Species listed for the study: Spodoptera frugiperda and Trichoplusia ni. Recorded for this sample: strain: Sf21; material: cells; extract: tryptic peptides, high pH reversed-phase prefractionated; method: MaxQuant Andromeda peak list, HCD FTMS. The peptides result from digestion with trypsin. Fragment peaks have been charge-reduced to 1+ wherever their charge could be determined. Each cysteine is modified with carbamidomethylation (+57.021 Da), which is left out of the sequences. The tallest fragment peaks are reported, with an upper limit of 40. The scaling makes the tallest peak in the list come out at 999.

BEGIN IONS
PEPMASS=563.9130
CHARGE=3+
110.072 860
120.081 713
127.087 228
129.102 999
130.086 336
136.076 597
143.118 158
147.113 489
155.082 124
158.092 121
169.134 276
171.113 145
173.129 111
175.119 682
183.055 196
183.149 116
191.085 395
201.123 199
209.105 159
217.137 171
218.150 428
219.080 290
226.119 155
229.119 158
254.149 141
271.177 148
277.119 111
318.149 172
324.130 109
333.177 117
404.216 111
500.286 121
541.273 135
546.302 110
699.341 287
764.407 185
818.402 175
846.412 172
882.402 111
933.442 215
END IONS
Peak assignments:
m/z 110.07: H immonium
m/z 120.08: F immonium
m/z 129.10: y1-H2O
m/z 130.09: y1-NH3
m/z 136.08: Y immonium
m/z 143.12: internal AV-CO
m/z 147.11: y1
m/z 155.08: b2-CH4SO
m/z 171.11: internal AV
m/z 191.09: a2
m/z 201.12: y2-NH3
m/z 209.11: internal AH
m/z 218.15: y2
m/z 219.08: b2
m/z 229.12: internal VE
m/z 254.15: b3-CH4SO
m/z 318.15: b3
m/z 324.13: internal HAD
m/z 333.18: y3
m/z 404.22: y4
m/z 541.27: y5
m/z 699.34: y7
m/z 846.41: y8
m/z 933.44: y9
ID: M(ox)AVEYM(ox)SFSAHADAK
Probability correct: 0.99
Modifications: oxidation on M1 and oxidation on M6; Theoretical neutral mass: 1688.7174 Da; Precursor error: -0.2 ppm; Explained intensity: 71%; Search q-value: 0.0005; Observed mass: 1688.717 Da; Order not fixed by the main ion series: M1-A2, E4-M6, S9-A10